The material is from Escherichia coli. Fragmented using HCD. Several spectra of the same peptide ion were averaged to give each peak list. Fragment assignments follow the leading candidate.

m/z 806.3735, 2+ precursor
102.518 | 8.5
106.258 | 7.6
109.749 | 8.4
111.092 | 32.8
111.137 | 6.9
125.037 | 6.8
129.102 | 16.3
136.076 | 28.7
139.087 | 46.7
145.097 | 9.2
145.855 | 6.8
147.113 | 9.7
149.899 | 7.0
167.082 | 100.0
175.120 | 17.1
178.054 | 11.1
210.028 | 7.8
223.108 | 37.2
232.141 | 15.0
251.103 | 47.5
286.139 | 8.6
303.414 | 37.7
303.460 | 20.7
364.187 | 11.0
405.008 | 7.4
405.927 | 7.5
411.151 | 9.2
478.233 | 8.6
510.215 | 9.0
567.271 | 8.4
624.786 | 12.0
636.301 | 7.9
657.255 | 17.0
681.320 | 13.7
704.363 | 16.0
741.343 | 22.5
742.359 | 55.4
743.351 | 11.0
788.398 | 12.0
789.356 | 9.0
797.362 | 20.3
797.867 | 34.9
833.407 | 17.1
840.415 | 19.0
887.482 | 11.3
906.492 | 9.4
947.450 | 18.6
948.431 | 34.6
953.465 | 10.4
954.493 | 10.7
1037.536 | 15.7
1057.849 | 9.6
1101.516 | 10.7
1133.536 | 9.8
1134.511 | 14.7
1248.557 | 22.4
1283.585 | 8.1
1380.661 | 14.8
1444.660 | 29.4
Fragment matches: y1 +R at 175.120, y2 +G at 232.141, y6 at 704.363, y7 +E at 833.407, y8 +N[Deamidated] at 948.431, y9 +W at 1134.511, y10 +N at 1248.557, y10^2 at 624.786, y11^2 +L at 681.320, b2 +SY at 251.103, b3 +L at 364.187, b4 +N at 478.233, a2 at 223.108, p-H2O^2 at 797.362, p-NH3^2 at 797.867, imm Y at 136.076
Best match: SYLNWN[Deamidated]ETENKGR
Certainty: 65%
Alternative assignments: SYLN[Deamidated]WNETENKGR [35%]
The peaks do not settle the modification site.